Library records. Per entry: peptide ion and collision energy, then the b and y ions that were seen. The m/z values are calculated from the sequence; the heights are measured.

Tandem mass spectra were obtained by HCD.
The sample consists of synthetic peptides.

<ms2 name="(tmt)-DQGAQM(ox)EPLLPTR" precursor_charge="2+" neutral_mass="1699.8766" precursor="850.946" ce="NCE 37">
<mzs>175.119 276.167 345.197 373.219 473.256 486.303 530.277 599.388 601.314 696.440 729.373 825.483 876.408 972.518 1005.451 1100.577 1215.588 1228.635 1328.672 1356.694</mzs>
<intensities>390 30 740 560 270 160 230 30 360 1000 440 130 40 10 130 10 40 10 20 20</intensities>
<assignment>"y1" "y2" "b1" "y3" "b2" "y4" "b3" "y5" "b4" "y6" "b5" "y7" "b6" "y8" "b7" "y9" "b9" "y11" "b10" "y12"</assignment>
</ms2>

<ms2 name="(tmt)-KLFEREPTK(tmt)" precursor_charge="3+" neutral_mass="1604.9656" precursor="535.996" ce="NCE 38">
<mzs>287.692 376.276 430.264 452.284 471.349 477.323 516.806 574.376 618.418 624.861 703.419 747.460</mzs>
<intensities>120 510 410 450 460 170 250 1000 150 190 220 200</intensities>
<assignment>"y3²⁺" "y1" "y5²⁺" "b5²⁺" "b2" "y2" "b6²⁺" "y3" "b3" "y8²⁺" "y4" "b4"</assignment>
</ms2>

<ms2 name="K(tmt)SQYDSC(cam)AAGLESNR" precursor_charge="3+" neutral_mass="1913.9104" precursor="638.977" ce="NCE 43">
<mzs>175.119 289.162 376.194 426.227 445.297 469.743 489.227 505.237 573.356 618.321 675.342 736.419 746.379 817.416 851.446 938.478 977.447 1064.479</mzs>
<intensities>810 140 500 80 600 80 60 380 930 160 1000 160 940 570 250 80 150 190</intensities>
<assignment>"y1" "y2" "y3" "b5²⁺" "b2" "b6²⁺" "y9²⁺" "y4" "b3" "y5" "y6" "b4" "y7" "y8" "b5" "b6" "y9" "y10"</assignment>
</ms2>

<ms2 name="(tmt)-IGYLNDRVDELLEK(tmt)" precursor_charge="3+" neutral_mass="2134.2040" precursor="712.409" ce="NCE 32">
<mzs>343.254 376.276 400.276 505.318 531.301 563.339 580.835 615.866 618.402 638.348 673.380 676.423 702.870 730.401 731.486 759.412 786.943 790.466 815.954 860.529 868.475 880.475 896.986 905.493 975.556 1074.624</mzs>
<intensities>190 230 40 200 140 90 40 560 210 1000 30 80 270 30 200 80 40 50 100 390 40 160 420 230 90 70</intensities>
<assignment>"b1" "y1" "b2" "y2" "b7²⁺" "b3" "b8²⁺" "y8²⁺" "y3" "b9²⁺" "y9²⁺" "b4" "b10²⁺" "y10²⁺" "y4" "b11²⁺" "y11²⁺" "b5" "b12²⁺" "y5" "y12²⁺" "b13²⁺" "y13²⁺" "b6" "y6" "y7"</assignment>
</ms2>

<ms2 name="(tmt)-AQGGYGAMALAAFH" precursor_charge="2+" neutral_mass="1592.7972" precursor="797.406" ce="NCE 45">
<mzs>156.077 301.207 303.145 374.182 429.266 486.287 543.309 706.372 763.394 834.431 965.471 1036.508 1149.592</mzs>
<intensities>1000 150 110 20 100 50 140 70 260 360 120 80 10</intensities>
<assignment>"y1" "b1" "y2" "y3" "b2" "b3" "b4" "b5" "b6" "b7" "b8" "b9" "b10"</assignment>
</ms2>

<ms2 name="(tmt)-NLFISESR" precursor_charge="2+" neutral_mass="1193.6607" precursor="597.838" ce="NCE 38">
<mzs>175.119 262.151 344.213 391.194 457.297 478.226 591.310 604.366 717.450 738.378 804.482 851.462 933.524 1020.556</mzs>
<intensities>350 1000 360 20 350 60 60 440 160 90 90 60 80 40</intensities>
<assignment>"y1" "y2" "b1" "y3" "b2" "y4" "y5" "b3" "b4" "y6" "b5" "y7" "b6" "b7"</assignment>
</ms2>

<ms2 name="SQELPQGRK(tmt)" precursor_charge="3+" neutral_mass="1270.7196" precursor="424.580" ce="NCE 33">
<mzs>216.098 295.203 345.140 359.232 376.276 407.758 464.301 528.822 592.851 814.510</mzs>
<intensities>180 10 60 30 40 640 400 1000 20 10</intensities>
<assignment>"b2" "y3²⁺" "b3" "y4²⁺" "y1" "y5²⁺" "y6²⁺" "y7²⁺" "y8²⁺" "y5"</assignment>
</ms2>

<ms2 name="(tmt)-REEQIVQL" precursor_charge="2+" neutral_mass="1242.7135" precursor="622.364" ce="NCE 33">
<mzs>132.102 260.160 359.229 386.271 386.711 443.253 492.787 515.314 556.817 600.372 644.357 772.415 885.499 984.568 1112.626</mzs>
<intensities>40 140 40 30 210 450 620 30 1000 10 50 60 140 190 20</intensities>
<assignment>"y1" "y2" "y3" "b1" "b4²⁺" "b5²⁺" "b6²⁺" "b2" "b7²⁺" "y5" "b3" "b4" "b5" "b6" "b7"</assignment>
</ms2>

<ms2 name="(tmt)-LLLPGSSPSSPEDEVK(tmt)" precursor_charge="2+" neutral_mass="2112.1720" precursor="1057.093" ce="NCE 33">
<mzs>343.254 376.276 456.338 475.344 569.422 604.387 608.817 666.475 719.414 723.497 772.886 810.529 829.428 897.561 945.509 1032.541 1081.646 1119.573 1168.677 1216.626 1303.658 1390.690 1447.711 1509.800 1544.764 1638.842 1657.848 1770.932</mzs>
<intensities>310 180 770 80 1000 220 20 20 50 30 170 60 50 90 180 40 20 10 40 180 50 30 40 40 380 10 40 10</intensities>
<assignment>"b1" "y1" "b2" "y2" "b3" "y3" "y9²⁺" "b4" "y4" "b5" "y13²⁺" "b6" "y14²⁺" "b7" "y6" "y7" "b9" "y8" "b10" "y9" "y10" "y11" "y12" "b13" "y13" "b14" "y14" "y15"</assignment>
</ms2>

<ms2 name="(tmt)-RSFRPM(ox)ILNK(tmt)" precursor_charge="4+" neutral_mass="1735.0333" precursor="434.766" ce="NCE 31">
<mzs>193.639 237.155 340.859 376.276 378.553 388.740 416.248 454.262 473.303 490.319 567.326 603.403 632.376 675.892 680.890 716.487</mzs>
<intensities>139 56 111 444 83 83 139 56 139 1000 28 222 28 28 56 28</intensities>
<assignment>"b1²⁺" "b2²⁺" "b6³⁺" "y1" "b7³⁺" "b4²⁺" "b8³⁺" "b9³⁺" "b2" "y2" "b7²⁺" "y3" "y8²⁺" "y9²⁺" "b9²⁺" "y4"</assignment>
</ms2>